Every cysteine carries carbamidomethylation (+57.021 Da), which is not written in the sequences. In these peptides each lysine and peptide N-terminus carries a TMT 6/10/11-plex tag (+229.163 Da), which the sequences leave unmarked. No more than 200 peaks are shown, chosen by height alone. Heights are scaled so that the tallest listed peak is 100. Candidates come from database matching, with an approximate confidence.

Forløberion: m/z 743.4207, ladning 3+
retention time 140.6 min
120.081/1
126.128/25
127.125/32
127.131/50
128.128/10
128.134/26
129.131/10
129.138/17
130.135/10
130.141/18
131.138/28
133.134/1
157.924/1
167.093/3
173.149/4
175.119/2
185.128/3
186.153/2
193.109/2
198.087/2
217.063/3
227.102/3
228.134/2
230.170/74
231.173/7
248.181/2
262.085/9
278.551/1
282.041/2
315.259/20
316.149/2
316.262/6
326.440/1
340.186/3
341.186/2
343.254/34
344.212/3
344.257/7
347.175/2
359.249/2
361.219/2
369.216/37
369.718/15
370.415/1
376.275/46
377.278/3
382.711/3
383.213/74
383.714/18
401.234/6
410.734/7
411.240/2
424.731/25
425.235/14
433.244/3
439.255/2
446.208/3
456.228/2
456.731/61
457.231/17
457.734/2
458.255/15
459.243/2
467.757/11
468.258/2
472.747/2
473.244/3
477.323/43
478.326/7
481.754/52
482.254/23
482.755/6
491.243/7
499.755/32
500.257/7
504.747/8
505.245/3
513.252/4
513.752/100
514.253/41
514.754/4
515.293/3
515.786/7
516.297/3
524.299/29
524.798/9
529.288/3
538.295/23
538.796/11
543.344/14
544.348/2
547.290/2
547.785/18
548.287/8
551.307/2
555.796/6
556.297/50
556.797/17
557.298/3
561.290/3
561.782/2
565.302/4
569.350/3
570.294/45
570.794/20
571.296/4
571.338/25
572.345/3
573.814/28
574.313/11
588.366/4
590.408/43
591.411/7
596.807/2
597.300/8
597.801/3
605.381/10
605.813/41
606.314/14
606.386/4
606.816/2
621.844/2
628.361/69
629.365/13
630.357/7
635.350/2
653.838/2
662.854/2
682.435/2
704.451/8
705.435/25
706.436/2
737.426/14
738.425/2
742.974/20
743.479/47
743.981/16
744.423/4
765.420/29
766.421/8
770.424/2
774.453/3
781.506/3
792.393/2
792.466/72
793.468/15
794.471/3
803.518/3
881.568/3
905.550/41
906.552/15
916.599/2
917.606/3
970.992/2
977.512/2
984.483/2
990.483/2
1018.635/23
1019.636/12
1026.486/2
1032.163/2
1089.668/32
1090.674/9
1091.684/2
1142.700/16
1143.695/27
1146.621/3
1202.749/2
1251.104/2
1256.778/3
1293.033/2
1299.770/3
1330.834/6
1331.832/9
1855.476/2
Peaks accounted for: y1 +K (376.275), y2 +T (477.323), y3 +L (590.408), y4 +D (705.435), y5 +S (792.466), y6 +L (905.550), y7 +L (1018.635), y8 +A (1089.668), y9 +I (1202.749), b1 +N (344.212), b2 +G (401.234), b3 +G (458.255), b4 +L (571.338), b5 +G (628.361), b6 +H (765.420), b6²⁺ (383.213), b7²⁺ +M[Oxidation] (456.731), b8²⁺ +N (513.752), b9²⁺ +I (570.294), b10²⁺ +A (605.813), y1-NH3 (359.249), y5-H2O (774.453), y10-NH3 (1299.770), b8-H2O²⁺ (504.747), b9-H2O²⁺ (561.290), b9-NH3²⁺ (561.782), b10-CH4SO (1146.621), b10-H2O²⁺ (596.807), b10-NH3²⁺ (597.300), b11-NH3²⁺ (653.838), a4 (543.344), a6 (737.426), int(IA) (185.128), int(NI) (228.134), int(M[Oxidation]N) (262.085), int(LSD) (316.149), int(M[Oxidation]NIA) (446.208), intact tag (230.170), reporter (126.128), reporter (127.125), reporter (127.131), reporter (128.128), reporter (128.134), reporter (129.131), reporter (129.138), reporter (130.135), reporter (130.141), reporter (131.138), intact tag+i (231.173), y1+i (377.278), b6²⁺+i (383.714), b7²⁺+i (457.231), b7²⁺+2i (457.734), y2+i (478.326), b8-H2O²⁺+i (505.245), b8²⁺+i (514.253), b8²⁺+2i (514.754), a4+i (544.348), b9²⁺+i (570.794), b9²⁺+2i (571.296), b4+i (572.345), y3+i (591.411), b10-NH3²⁺+i (597.801), b10²⁺+i (606.314), b10²⁺+2i (606.816), b5+i (629.365), y4+i (706.436), a6+i (738.425), b6+i (766.421), y5+i (793.468), y5+2i (794.471), y6+i (906.552), y7+i (1019.636), y8+i (1090.674), y8+2i (1091.684)
Hits:
- NGGLGHM[Oxidation]NIALLSDLTK [99%]
Modified residues: oxidation on M7
Chemical formula: C91[13C]8H168N24[15N]2O29S
Theoretical neutral mass: 2227.2400 Da
Intensity explained: 63%
Protein's organism: Homo sapiens
Neutral mass: 2227.240 Da
Order taken from the database: none

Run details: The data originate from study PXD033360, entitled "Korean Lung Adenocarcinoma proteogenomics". Taxonomy: Homo sapiens. Recorded for this sample: material: lung tissue; clinical group: never-smoker lung adenocarcinoma without EGFR or ALK alteration; extract: tryptic peptides, high-pH reversed-phase fraction, global proteome; fraction: 12. Proteins were digested with trypsin. Recorded with HCD fragmentation (instrument: Q Exactive).